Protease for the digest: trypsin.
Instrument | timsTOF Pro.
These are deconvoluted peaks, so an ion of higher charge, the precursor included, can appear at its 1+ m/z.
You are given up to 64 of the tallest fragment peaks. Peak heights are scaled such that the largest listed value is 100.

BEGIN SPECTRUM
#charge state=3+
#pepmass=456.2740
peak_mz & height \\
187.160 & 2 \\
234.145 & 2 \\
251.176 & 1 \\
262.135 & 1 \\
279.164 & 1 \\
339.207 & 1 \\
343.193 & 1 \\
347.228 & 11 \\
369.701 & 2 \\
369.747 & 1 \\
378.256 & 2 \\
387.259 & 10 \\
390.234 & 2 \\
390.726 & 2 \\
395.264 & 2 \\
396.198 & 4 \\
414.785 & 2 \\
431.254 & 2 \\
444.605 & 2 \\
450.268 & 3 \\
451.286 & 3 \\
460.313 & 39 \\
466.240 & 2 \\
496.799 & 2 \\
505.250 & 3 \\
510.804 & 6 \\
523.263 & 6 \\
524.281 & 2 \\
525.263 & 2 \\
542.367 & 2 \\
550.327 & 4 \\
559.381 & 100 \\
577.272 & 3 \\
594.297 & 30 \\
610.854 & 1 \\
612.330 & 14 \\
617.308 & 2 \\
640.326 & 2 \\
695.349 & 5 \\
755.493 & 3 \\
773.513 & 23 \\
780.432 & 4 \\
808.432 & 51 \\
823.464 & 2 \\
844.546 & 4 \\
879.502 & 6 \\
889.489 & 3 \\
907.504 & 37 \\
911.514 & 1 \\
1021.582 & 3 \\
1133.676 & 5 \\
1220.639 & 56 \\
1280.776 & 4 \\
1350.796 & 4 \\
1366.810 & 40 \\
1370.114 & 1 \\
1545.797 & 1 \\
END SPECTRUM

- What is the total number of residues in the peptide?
  12 residues long.

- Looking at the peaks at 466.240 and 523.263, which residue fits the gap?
  The difference is 57.023, which corresponds to glycine (G), residue mass 57.021.

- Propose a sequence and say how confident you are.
  IHQSGAK(hib)VILSK (prob. 90%)

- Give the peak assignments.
  - 559.381: y5
- 808.432: b7
- 1366.810: parent
- 460.313: y4
- 907.504: b8
- 594.297: b6
- 773.513: y6
- 347.228: y3
- 387.259: y6(2+)
- 523.263: b5
- 879.502: a8
- 1133.676: b10
- 780.432: a7
- 550.327: y10-17(2+)
- 844.546: y7
- 505.250: b5-18
- 577.272: b6-17
- 755.493: y6-18
- 889.489: b8-18
- 451.286: y8(2+)
- 450.268: parent-18(3+)
- 466.240: b4
- 234.145: y2
- 378.256: y6-18(2+)
- 262.135: b5(2+)
- 610.854: b11(2+)

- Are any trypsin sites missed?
  No missed sites.

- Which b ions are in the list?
  b4, b5, b6, b7, b8, b10 and b11.